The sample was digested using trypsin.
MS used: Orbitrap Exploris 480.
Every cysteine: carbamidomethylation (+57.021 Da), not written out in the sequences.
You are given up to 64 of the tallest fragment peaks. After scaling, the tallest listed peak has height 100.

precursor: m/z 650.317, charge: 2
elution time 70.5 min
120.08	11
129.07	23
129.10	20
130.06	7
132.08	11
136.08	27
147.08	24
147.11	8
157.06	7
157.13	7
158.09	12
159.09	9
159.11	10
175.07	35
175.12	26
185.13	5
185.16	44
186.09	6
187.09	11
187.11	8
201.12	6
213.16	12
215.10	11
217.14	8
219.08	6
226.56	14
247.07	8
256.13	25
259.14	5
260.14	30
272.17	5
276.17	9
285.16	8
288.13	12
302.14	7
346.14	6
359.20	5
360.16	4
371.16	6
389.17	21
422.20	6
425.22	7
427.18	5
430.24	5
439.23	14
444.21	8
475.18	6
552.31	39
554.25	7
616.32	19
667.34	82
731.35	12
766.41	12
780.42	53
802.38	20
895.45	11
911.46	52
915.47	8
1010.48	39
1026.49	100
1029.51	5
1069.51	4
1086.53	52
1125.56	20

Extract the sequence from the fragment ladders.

For precursor m/z 650.317 and charge 2+: neutral mass 1298.619 Da.

y series | from C-terminus | start H2O + H+ (19.018):
y1 175.12: +156.10 = R
y2 276.17: +101.05 = T
y3 439.23: +163.06 = Y
y4 552.31: +113.08 = L/I
y5 667.34: +115.03 = D
y6 780.42: +113.08 = L/I
y7 911.46: +131.04 = M
y8 1026.49: +115.03 = D
y9 1125.56: +99.07 = V
Remainder from the last y ion to MH+: 174.07 = tentatively S + S

b ladder from the N-terminus, baseline proton = 1.007:
b2 175.07: +174.06 = tentatively S + S
b4 389.17: +214.10 = a gap consistent with D + V

Sequence with mass gaps: <gap 174.06>VDMLDLYTR. Mass does not tell L from I, so L stands for either.

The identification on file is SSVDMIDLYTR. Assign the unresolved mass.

- SS: calculated 174.064, observed 174.06
Its calculated mass is 1298.618 Da, and the precursor gives 1298.619.

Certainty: 99%
Fragment ions:
- 136.08: immonium Y
- 147.08: a2
- 157.06: b2-H2O
- 158.09: y1-NH3
- 159.11: int. SV-CO
- 175.07: b2
- 175.12: y1
- 187.11: int. SV
- 215.10: int. VD
- 219.08: int. DM-CO
- 247.07: int. DM
- 256.13: b3-H2O
- 259.14: y2-NH3
- 276.17: y2
- 346.14: int. VDM
- 360.16: int. DMI
- 371.16: b4-H2O
- 389.17: b4
- 422.20: y3-NH3
- 439.23: y3
- 552.31: y4
- 667.34: y5
- 780.42: y6
- 911.46: y7
- 1026.49: y8
- 1125.56: y9
Probable co-eluting peptide: VIGNLADWASPR (2+), giving b2 213.16, y2 272.17, y3 359.20, y4 430.24, y5 616.32, y6 731.35, y7 802.38, y8 915.47, y9 1029.51, y10 1086.53